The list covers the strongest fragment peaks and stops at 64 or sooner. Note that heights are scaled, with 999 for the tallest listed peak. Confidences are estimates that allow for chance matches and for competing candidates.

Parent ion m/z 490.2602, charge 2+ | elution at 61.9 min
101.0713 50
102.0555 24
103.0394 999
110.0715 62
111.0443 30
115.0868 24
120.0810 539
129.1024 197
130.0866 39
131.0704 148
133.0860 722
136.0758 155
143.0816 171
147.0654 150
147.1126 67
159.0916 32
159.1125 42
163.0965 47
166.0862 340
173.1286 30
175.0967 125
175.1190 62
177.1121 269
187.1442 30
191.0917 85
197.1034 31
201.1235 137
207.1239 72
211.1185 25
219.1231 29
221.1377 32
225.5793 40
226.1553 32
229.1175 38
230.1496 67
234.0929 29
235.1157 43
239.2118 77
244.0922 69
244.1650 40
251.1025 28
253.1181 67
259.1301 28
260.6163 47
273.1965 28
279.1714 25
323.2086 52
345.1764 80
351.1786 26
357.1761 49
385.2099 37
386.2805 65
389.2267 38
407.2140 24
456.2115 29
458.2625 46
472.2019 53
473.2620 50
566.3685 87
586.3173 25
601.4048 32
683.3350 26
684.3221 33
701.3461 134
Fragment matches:
166.0862 → y1
279.1714 → y2
230.1496 → b2
345.1764 → b3
458.2625 → b4
586.3173 → b5
701.3461 → b6
351.1786 → b6++
683.3350 → b6-H2O
684.3221 → b6-NH3
357.1761 → internal DIQ
472.2019 → internal DIQD
101.0713 → immonium Q
120.0810 → immonium F
Likeliest peptide: TKDIQDLF, secure, 99%
Modifications: none
Theoretical neutral mass: 978.5022 Da
Bond coverage: 6 of 7
Protein's organism: Drosophila melanogaster
Neutral mass: 978.506 Da
Peptide ends: one end was not made by the enzyme
Order taken from the database: T1-K2

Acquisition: Sample from Drosophila melanogaster. Enzymatic digestion was performed using trypsin. Acquisition: HCD on Q Exactive.